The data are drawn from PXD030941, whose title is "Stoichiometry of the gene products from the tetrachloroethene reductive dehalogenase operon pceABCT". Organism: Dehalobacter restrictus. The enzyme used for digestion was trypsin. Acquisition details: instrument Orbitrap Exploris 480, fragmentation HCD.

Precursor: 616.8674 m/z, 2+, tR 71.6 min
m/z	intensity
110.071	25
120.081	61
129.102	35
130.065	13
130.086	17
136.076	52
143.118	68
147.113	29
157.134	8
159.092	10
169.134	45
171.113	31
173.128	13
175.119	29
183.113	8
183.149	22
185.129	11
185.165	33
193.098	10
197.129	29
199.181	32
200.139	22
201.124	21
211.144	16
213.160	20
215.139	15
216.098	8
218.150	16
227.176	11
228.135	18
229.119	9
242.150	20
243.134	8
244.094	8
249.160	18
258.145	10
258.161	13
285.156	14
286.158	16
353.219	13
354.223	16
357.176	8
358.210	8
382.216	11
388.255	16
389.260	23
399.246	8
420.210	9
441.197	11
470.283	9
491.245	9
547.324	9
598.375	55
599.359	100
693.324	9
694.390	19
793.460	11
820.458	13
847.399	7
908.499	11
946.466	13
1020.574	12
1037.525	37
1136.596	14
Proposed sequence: VLSLGEVFQLK [confident, 99%]
Modified residues: none
Formula: C58H97N13O16
Monoisotopic mass: 1231.7176 Da
Mass error: +2.1 ppm
Share of listed intensity explained: 18%
Bond coverage: 4 of 10
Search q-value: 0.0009
From protein: Helix-turn-helix domain-containing protein (GQ588_08690, A0A857DIS4)
Protein's organism: Dehalobacter restrictus
Neutral mass: 1231.720 Da
Residues the ladder does not order: V1-L2, S3-L4, G5-F8, Q9-L10
Peak annotations:
120.081 → imm F
129.102 → y1-18
130.086 → y1-17
147.113 → y1
185.165 → a2
213.160 → b2
388.255 → y3
820.458 → y7
1020.574 → y9